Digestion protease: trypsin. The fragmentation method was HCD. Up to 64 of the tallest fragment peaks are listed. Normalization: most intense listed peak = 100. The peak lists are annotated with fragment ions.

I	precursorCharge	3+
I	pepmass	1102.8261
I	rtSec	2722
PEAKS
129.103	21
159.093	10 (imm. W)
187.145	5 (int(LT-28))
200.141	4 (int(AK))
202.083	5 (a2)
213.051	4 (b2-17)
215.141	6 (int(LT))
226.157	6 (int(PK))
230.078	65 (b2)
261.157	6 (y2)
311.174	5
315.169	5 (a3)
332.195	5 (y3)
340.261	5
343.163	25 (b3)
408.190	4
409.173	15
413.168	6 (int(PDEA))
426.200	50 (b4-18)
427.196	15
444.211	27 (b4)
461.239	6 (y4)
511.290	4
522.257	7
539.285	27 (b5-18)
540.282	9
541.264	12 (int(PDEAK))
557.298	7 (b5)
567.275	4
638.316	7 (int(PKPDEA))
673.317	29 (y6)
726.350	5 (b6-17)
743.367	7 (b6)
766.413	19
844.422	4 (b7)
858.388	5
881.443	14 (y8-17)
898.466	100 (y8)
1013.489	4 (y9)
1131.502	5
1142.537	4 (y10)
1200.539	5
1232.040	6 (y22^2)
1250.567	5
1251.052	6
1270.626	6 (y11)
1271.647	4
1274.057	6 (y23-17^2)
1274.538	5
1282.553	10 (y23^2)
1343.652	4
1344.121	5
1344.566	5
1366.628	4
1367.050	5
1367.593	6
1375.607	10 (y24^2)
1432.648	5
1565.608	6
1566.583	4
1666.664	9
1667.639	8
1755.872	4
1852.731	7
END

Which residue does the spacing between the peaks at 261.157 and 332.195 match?
gap=71.038; residue=alanine (A); residue mass=71.037

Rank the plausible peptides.
DNLTLWTSDM(ox)QDDGADEIKEDPKPDEAKN
Probability: 99%

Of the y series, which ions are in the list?
y2, y3, y4, y6, y8, y9, y10, y11, y22, y23 and y24.

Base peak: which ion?
The peak at m/z 898.466 belongs to y8, i.e. the last 8 residues (PKPDEAKN), charge 1+.

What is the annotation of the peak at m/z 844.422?
The m/z 844.422 peak is b7, meaning the first 7 residues (DNLTLWT), charge 1+.